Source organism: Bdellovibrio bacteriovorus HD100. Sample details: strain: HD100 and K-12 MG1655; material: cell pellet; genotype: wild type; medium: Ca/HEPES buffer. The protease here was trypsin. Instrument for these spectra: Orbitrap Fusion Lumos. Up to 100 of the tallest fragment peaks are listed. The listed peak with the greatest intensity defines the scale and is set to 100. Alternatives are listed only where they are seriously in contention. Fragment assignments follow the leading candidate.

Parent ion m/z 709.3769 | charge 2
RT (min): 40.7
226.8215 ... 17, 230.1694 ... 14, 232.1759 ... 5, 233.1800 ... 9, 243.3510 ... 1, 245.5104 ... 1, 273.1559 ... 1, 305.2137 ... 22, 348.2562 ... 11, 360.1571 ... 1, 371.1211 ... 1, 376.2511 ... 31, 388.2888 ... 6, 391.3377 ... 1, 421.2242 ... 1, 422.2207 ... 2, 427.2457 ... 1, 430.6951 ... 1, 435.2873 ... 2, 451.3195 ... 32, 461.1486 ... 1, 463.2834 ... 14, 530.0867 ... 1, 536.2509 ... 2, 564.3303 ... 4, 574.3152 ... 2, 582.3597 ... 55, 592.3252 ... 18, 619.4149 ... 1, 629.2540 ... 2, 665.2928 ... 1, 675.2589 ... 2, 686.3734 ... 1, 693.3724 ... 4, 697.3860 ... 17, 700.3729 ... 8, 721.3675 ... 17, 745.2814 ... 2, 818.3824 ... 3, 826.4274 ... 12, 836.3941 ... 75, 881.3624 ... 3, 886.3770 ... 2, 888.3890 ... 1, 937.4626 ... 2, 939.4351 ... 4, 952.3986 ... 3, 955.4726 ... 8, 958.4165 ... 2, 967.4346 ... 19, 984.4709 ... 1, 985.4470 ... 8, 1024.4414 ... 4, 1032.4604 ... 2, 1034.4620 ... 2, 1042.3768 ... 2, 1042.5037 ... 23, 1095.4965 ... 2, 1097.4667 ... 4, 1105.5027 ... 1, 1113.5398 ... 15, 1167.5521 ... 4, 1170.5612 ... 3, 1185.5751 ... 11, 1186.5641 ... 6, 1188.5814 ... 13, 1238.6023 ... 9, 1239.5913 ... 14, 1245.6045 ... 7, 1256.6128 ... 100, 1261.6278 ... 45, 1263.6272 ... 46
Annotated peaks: 305.2137 intact tag, 348.2562 a1, 376.2511 b1, 435.2873 a2, 451.3195 y1, 461.1486 internal SEED, 463.2834 b2, 564.3303 a3, 574.3152 b3-H2O, 582.3597 y2, 592.3252 b3, 693.3724 a4, 697.3860 y3, 700.3729 precursor-H2O 2+, 721.3675 b4, 818.3824 b5-H2O, 826.4274 y4, 836.3941 b5, 937.4626 y5-H2O, 939.4351 a6, 955.4726 y5, 967.4346 b6, 1042.5037 y6
Peptide candidates:
* [TMTpro]-ASEEDMK[TMTpro] [near certain, 99%]
Modifications: a TMTpro tag on the N-terminus and a TMTpro tag on K7
Precursor mass error: -1.6 ppm
Matched intensity: 50%
Bonds covered: 6 of 6
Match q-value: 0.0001